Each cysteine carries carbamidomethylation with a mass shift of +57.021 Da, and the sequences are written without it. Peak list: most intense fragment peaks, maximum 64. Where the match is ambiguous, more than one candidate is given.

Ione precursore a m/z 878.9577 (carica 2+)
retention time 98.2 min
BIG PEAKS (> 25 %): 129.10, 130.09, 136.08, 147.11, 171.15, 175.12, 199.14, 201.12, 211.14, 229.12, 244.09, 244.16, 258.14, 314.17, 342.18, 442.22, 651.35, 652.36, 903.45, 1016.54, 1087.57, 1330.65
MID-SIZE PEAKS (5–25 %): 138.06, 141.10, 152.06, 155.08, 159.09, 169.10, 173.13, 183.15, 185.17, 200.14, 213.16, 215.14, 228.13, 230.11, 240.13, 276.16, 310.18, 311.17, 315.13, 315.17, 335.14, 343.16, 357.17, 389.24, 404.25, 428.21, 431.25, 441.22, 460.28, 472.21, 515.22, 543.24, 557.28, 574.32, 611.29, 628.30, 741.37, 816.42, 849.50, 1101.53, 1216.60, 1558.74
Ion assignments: 147.11 y1 | 276.16 y2 | 389.24 y3 | 460.28 y4 | 574.32 y5 | 816.42 y7 | 903.45 y8 | 1016.54 y9 | 1087.57 y10 | 1216.60 y11 | 1330.65 y12 | 1558.74 y14 | 199.14 b2 | 314.17 b3 | 741.37 b7 | 129.10 y1-H2O | 130.09 y1-NH3 | 258.14 y2-H2O | 171.15 a2 | 315.13 int. NEA | 343.16 int. DLN | 357.17 int. LNE | 428.21 int. LNEA
Peptide call: VVDLNEAISNQNAIEK
Assignment confidence: confident
Could also be: -
Formula: C74H125N21O28
Intensity explained: 45%
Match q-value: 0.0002
From protein: Lon protease homolog 2, peroxisomal (lonp-2, Q9XW87)
Location: 110-125
Species: Caenorhabditis elegans
Residues the ladder does not order: N10-Q11

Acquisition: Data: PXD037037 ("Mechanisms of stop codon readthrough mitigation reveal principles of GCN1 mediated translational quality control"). Organisms in this study: Caenorhabditis elegans and Homo sapiens. Digestion protease: trypsin. Fragmentation by HCD; spectra measured on Q Exactive HF.